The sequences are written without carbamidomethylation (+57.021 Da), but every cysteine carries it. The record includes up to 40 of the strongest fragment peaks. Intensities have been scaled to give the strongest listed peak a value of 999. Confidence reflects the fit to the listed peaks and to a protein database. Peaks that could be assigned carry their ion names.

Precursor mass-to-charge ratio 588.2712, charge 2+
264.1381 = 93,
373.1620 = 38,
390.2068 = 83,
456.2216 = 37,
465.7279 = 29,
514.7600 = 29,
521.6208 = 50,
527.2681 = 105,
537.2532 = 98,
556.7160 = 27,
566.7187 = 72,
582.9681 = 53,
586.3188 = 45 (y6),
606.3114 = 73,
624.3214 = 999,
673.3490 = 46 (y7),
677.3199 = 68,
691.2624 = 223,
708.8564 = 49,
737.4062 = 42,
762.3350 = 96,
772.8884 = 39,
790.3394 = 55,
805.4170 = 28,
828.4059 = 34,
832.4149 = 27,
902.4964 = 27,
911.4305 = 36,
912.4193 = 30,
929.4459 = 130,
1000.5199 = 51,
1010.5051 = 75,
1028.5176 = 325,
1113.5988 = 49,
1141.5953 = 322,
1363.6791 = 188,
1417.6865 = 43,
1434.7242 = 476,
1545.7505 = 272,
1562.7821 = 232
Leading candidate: EGMNASPDGVAK - tentative
Measured neutral mass: 1174.528 Da

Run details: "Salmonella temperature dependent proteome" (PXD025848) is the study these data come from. Sample origin: Salmonella enterica subsp. enterica serovar Typhimurium str. 14028S. Conditions of this sample: strain: 14028s (NCTC 12023); genotype: wild type; material: whole cell lysate; treatment: growth temperature 20 °C; medium: LB medium. The proteins had been digested by trypsin. The measurements were made on Q Exactive.